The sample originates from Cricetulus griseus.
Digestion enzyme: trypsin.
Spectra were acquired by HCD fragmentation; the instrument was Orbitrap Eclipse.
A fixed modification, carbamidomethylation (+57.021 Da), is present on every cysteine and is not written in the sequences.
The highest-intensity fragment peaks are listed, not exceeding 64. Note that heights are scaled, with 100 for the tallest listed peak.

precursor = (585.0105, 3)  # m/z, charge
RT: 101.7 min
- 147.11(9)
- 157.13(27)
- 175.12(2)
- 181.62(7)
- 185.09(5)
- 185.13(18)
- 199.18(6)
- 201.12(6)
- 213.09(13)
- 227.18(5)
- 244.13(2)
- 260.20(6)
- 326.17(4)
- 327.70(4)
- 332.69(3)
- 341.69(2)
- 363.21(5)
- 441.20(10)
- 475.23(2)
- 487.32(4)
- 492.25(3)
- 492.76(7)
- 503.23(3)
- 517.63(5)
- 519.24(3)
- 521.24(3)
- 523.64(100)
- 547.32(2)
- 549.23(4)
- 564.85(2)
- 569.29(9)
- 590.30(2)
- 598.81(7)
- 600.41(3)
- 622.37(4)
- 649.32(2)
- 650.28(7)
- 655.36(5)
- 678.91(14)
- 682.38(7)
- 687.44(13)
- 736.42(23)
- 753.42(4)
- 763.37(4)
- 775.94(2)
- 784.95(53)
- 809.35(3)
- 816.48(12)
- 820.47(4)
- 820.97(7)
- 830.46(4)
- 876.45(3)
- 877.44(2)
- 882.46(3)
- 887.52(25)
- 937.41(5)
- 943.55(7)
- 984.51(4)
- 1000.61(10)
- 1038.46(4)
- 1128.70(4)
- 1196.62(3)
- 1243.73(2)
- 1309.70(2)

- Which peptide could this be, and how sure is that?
  LAPDLDKIAESLNLLK, 0.99

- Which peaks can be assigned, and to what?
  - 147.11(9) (y1)
- 157.13(27) (a2)
- 175.12(2) (?)
- 181.62(7) (?)
- 185.09(5) (PD-CO internal)
- 185.13(18) (b2)
- 199.18(6) (LL-CO internal)
- 201.12(6) (SL internal)
- 213.09(13) (PD internal)
- 227.18(5) (LL internal)
- 244.13(2) (DK internal)
- 260.20(6) (y2)
- 326.17(4) (PDL internal)
- 327.70(4) (?)
- 332.69(3) (?)
- 341.69(2) (?)
- 363.21(5) (?)
- 441.20(10) (PDLD internal)
- 475.23(2) (?)
- 487.32(4) (y4)
- 492.25(3) (?)
- 492.76(7) (?)
- 503.23(3) (?)
- 517.63(5) (?)
- 519.24(3) (?)
- 521.24(3) (?)
- 523.64(100) (y14+++)
- 547.32(2) (y15+++)
- 549.23(4) (?)
- 564.85(2) (y10++)
- 569.29(9) (PDLDK internal)
- 590.30(2) (?)
- 598.81(7) (?)
- 600.41(3) (y5)
- 622.37(4) (y11++)
- 649.32(2) (?)
- 650.28(7) (?)
- 655.36(5) (?)
- 678.91(14) (y12++)
- 682.38(7) (PDLDKI internal)
- 687.44(13) (y6)
- 736.42(23) (y13++)
- 753.42(4) (b7)
- 763.37(4) (?)
- 775.94(2) (y14-H2O++)
- 784.95(53) (y14++)
- 809.35(3) (?)
- 816.48(12) (y7)
- 820.47(4) (y15++)
- 820.97(7) (y15++ 13C)
- 830.46(4) (?)
- 876.45(3) (?)
- 877.44(2) (?)
- 882.46(3) (?)
- 887.52(25) (y8)
- 937.41(5) (?)
- 943.55(7) (?)
- 984.51(4) (?)
- 1000.61(10) (y9)
- 1038.46(4) (?)
- 1128.70(4) (y10)
- 1196.62(3) (?)
- 1243.73(2) (y11)
- 1309.70(2) (?)
Apparently also in the isolation window: VGEVTYVELLMDAEGK (3+), giving y5 519.24, b6 649.32, y6 650.28, y7 763.37, y8 876.45